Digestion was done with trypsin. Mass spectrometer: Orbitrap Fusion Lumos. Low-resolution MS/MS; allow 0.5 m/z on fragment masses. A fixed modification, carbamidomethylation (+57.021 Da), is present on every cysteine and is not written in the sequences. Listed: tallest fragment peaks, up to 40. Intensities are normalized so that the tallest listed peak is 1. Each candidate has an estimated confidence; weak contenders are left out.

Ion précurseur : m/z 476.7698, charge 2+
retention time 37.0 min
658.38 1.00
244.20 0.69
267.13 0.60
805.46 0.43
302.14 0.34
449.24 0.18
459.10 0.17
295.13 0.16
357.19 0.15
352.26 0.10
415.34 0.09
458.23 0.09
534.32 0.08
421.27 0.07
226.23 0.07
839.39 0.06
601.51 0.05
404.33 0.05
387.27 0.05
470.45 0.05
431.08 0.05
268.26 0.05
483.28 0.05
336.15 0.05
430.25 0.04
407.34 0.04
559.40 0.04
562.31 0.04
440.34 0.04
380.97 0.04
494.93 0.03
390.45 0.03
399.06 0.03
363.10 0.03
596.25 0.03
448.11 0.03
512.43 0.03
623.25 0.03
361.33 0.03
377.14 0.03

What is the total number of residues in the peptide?
Number of residues: 8.

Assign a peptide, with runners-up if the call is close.
FFGMIIPK
Match confidence: 99%

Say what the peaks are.
226.23 [y2-H2O+]; 244.20 [y2+]; 267.13 [a2+]; 295.13 [b2+]; 352.26 [b3+]; 357.19 [y3+]; 470.45 [y4+]; 483.28 [b4+]; 596.25 [b5+]; 601.51 [y5+]; 658.38 [y6+]; 805.46 [y7+]

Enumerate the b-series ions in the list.
b2, b3, b4 and b5.

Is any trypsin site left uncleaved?
No.